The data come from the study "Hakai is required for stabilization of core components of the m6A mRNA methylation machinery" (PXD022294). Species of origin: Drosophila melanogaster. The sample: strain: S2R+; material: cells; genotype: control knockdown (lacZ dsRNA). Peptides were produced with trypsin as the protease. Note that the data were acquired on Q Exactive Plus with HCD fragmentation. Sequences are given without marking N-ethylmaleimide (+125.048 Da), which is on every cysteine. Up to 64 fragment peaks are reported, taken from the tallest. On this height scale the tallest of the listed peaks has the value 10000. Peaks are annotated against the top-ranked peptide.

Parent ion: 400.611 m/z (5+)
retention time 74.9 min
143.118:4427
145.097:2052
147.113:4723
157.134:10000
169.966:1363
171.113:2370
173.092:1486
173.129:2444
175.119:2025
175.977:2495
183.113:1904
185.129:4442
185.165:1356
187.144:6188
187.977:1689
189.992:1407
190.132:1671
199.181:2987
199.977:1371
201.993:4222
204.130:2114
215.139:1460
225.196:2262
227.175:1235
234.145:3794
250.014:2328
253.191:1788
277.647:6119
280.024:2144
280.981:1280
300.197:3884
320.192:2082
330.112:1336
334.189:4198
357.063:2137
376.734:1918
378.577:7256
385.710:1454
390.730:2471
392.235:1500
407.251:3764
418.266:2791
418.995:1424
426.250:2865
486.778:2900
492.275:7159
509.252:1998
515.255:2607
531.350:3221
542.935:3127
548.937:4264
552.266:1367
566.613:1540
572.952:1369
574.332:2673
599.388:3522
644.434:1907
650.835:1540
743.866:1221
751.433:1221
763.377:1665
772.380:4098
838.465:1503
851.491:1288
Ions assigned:
y(1) 147.11
y(6) 751.43
y(7) 838.47
y(11)++ 650.84
y(13)++ 743.87
y(14)++ 772.38
y(14)+++ 515.26
y(15)+++ 548.94
b(2) 185.13
y(14)-H2O++ 763.38
a(2) 157.13
Sequence: ALVATGDAHSHTSFTKLDK
Assignment confidence: 0.90
Could also be: none found
PTMs: none
Chemical formula: C87H139N25O29
Calculated monoisotopic mass: 1998.0171 Da
Bond coverage: 8 of 18
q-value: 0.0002
Measured neutral mass: 1998.019 Da
Another precursor seems to contribute: RLHM[+15.9949]LLAISK [z=3] - y(2) 234.15, b(3) 407.25, y(4) 418.27, y(5) 531.35, y(6) 644.43, b(7) 851.49